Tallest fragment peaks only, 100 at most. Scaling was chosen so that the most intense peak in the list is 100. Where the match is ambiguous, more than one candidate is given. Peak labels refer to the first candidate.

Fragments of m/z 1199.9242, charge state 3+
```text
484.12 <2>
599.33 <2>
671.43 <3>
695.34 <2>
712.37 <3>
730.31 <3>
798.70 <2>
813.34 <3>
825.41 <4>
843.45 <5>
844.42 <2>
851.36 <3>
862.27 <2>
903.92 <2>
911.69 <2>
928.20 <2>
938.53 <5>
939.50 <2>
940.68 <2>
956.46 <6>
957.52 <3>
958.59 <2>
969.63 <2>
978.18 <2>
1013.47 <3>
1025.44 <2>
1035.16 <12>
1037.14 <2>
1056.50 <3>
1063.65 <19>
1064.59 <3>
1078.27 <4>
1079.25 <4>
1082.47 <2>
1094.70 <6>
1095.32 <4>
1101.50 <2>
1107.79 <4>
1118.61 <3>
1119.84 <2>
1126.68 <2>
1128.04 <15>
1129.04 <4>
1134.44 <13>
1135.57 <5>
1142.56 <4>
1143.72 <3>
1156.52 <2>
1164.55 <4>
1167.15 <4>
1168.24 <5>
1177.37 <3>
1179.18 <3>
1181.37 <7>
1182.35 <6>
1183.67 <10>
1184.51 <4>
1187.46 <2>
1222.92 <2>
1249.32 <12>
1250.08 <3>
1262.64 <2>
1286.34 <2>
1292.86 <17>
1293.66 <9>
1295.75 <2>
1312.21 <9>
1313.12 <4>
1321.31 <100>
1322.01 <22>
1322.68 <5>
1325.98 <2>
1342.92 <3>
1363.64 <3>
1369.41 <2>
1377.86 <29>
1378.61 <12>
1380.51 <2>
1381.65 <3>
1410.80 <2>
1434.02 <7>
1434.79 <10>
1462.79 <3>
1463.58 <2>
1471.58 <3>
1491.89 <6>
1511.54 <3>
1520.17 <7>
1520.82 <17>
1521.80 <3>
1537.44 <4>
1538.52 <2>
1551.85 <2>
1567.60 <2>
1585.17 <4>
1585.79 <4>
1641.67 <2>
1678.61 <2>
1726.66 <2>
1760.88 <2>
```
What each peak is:
- y6, 695.34
- b7-18, 712.37
- b7, 730.31
- b8-18, 825.41
- b8, 843.45
- b8 iso1, 844.42
- b9-18, 938.53
- b9-18 iso1, 939.50
- b9, 956.46
- b9 iso1, 957.52
- b10, 1013.47
- y19^2, 1063.65
- b11-18, 1082.47
- y10, 1134.44
- y10 iso1, 1135.57
- y22^2, 1249.32
- y11, 1262.64
- y23^2, 1292.86
- y24^2, 1321.31
- y12, 1363.64
- y25^2, 1377.86
- y26^2, 1434.79
- y13, 1462.79
- b14, 1471.58
- y28^2, 1520.82
Best hit: IDSLEGDLIGSLEEGDTDLYVTKPENVSMTTQK
Probability correct: 0.65
Lower-ranked matches: IDSLEGDLIGSIEEGDTDLYVTKPENVSMTTQK - 0.25
The sequence fits with Ile and with Leu.
Measured neutral mass: 3596.751 Da

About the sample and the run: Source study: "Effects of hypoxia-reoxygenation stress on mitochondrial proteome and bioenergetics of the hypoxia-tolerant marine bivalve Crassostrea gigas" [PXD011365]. This one is from Magallana gigas. Experimental condition: material: gill mitochondria; extract: phosphoprotein-enriched mitochondrial proteins. Cleaved with trypsin. Fragment m/z values are accurate only to about 0.5.